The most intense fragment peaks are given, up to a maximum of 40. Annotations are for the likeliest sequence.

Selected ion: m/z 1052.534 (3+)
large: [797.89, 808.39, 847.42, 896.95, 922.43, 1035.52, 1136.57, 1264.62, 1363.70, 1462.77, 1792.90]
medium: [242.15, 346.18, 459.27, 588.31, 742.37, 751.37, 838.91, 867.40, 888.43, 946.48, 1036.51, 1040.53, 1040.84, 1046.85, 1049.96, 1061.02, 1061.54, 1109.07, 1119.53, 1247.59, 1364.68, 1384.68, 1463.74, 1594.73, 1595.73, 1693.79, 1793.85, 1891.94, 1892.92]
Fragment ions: b15 2+ at 847.42, b14 2+ at 797.89, y8 at 922.43, y10 at 1136.57, y11 at 1264.62, b16 2+ at 896.95, y9 at 1035.52, y7 at 808.39, y12 at 1363.70, y13 at 1462.77, b16 at 1792.90, b9 at 1040.53, b17 at 1891.94, parent-NH3 3+ at 1046.85, y5 at 588.31, y3 at 346.18, y11-NH3 at 1247.59, b17 2+ at 946.48, b14 isotope at 1595.73, b15-NH3 2+ at 838.91, b3 at 242.15, b14 at 1594.73, b16-NH3 2+ at 888.43, y4 at 459.27, b20-NH3 2+ at 1109.07, y6 at 751.37, y10-NH3 at 1119.53, b8-NH3 at 867.40
Sequence: GLAFANFYRPEEAQVVVQTLNGYEINGR (0.99)
Mods: none
Elemental formula: C142H215N39O43
Share of listed intensity explained: 84%
Species: Schizosaccharomyces pombe
Neutral mass: 3154.580 Da
Stretches of unproven order: G1-A3, F4-R9, P10-Q14, N26-R28

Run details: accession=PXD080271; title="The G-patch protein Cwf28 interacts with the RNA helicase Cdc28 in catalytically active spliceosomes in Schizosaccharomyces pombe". Organism: Schizosaccharomyces pombe. Sample details: strain: h- cwf28-TAP::KanMX4; genotype: Cwf28 C-terminally TAP-tagged; material: tandem affinity purification eluate from cells; treatment: bait: Cwf28-TAP; medium: YE + 5S, 32 °C; extract: tandem affinity purification, tryptic digest. Enzymatic digestion was performed using trypsin. Instrument = LTQ Orbitrap Elite; fragmentation = HCD.